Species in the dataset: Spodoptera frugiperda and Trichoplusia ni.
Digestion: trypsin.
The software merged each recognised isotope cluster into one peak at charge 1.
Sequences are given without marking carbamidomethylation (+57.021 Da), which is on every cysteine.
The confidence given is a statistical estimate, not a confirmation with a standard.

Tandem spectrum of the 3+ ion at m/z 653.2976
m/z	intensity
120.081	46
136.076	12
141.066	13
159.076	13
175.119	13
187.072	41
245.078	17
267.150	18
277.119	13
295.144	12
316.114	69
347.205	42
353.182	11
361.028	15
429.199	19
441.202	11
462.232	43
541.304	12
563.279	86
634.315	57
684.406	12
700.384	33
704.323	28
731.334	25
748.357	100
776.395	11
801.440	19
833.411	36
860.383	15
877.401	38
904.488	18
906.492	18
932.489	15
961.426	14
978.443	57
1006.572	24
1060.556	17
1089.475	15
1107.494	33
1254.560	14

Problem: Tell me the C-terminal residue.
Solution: Arginine, symbol R.

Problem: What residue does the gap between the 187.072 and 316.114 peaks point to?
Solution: That is a gap of 129.042, so it matches glutamate (E) (residue mass 129.043).

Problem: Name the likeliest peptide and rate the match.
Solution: ADEIQFFETENATDATR
Probability correct: 99%

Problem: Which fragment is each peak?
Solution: 175.119: y1, 347.205: y3, 462.232: y4, 563.279: y5, 634.315: y6, 748.357: y7, 877.401: y8, 978.443: y9, 1107.494: y10, 1254.560: y11, 187.072: b2, 316.114: b3, 429.199: b4, 704.323: b6, 731.334: y7-17, 860.383: y8-17, 961.426: y9-17, 1089.475: y10-18, 159.076: a2, 245.078: internal DE, 267.150: internal FF-28, 277.119: internal FE, 295.144: internal FF, 120.081: immonium F

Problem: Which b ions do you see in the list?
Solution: b2, b3, b4 and b6.

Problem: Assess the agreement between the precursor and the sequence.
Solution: The error is +0.4 ppm, given a calculated m/z of 653.2973.

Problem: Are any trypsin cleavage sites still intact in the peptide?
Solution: None.

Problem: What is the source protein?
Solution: THO complex subunit 1 (LOC113497534, A0A7E5VXS5, Trichoplusia ni), residues 633 to 649.